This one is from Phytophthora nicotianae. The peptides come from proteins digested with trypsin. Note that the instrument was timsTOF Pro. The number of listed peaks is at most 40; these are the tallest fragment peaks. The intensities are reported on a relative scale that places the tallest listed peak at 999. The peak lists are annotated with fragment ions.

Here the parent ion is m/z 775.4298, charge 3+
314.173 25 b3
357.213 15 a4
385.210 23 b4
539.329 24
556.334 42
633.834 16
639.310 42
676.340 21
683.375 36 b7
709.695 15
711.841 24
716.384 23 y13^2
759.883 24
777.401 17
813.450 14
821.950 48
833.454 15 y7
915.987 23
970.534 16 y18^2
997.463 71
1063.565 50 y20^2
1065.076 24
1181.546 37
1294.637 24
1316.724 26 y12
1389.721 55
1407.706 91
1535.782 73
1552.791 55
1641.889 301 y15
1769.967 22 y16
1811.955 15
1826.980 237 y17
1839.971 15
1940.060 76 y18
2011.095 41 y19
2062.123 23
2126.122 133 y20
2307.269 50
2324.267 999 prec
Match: VVDALGQPIDGKGQINSKLESR
Match confidence: 0.90
Elemental formula: C99H170N30O34
Monoisotopic mass: 2323.2496 Da
Matched intensity: 71%
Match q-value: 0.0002
From protein: ATP synthase subunit alpha (atp1, A0A222AK68)
Location: 105-126
Measured neutral mass: 2323.268 Da
Order not fixed by the main ion series: P8-I9, G11-I15, N16-R22